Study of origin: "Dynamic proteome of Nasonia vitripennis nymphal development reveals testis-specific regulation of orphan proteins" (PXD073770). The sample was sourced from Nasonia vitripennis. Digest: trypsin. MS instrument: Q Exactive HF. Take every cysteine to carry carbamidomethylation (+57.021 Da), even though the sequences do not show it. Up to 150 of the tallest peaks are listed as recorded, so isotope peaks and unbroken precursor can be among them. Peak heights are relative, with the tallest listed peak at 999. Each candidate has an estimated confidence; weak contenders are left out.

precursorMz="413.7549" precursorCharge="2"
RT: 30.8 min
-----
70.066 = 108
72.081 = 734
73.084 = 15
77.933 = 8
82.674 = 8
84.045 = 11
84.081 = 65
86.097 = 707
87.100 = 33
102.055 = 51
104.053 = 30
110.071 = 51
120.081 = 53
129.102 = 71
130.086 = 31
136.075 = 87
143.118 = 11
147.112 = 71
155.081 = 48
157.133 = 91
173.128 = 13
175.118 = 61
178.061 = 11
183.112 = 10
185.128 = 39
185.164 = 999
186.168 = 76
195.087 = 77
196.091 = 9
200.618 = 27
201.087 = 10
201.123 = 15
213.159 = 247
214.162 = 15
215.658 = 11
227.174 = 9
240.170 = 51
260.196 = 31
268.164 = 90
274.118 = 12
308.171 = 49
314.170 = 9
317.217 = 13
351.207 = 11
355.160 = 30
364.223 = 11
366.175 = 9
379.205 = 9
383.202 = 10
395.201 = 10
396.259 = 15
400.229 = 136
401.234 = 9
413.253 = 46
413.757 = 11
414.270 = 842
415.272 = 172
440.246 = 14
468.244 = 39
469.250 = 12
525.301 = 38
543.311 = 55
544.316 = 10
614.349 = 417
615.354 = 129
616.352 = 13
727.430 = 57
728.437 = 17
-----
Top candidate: VLAEPGIK
Chance of being right: 0.99
Molecular formula: C38H67N9O11
Calculated mass: 825.4960 Da
Mass error: -0.9 ppm
Explained intensity: 69%
Bonds covered: 6 of 7
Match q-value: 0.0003
Annotated peaks: 70.066 = P immonium, 72.081 = V immonium, 73.084 = V immonium iso1, 84.045 = E-H2O immonium, 84.081 = K-NH3 immonium, 86.097 = L/I immonium, 87.100 = L/I immonium iso1, 102.055 = E immonium, 129.102 = y1-H2O+, 130.086 = y1-NH3+, 147.112 = y1+, 155.081 = int. PG, 157.133 = int. LA-CO, 185.128 = int. LA, 185.164 = a2+, 186.168 = a2+ iso1, 201.087 = int. AE, 213.159 = b2+, 214.162 = b2+ iso1, 260.196 = y2+, 268.164 = int. PGI, 314.170 = int. LAE, 317.217 = y3+, 355.160 = int. AEPG, 364.223 = y7++, 396.259 = y4-H2O+, 413.757 = p++, 525.301 = y5-H2O+, 543.311 = y5+, 544.316 = y5+ iso1, 614.349 = y6+, 615.354 = y6+ iso1, 616.352 = y6+ iso2, 727.430 = y7+, 728.437 = y7+ iso1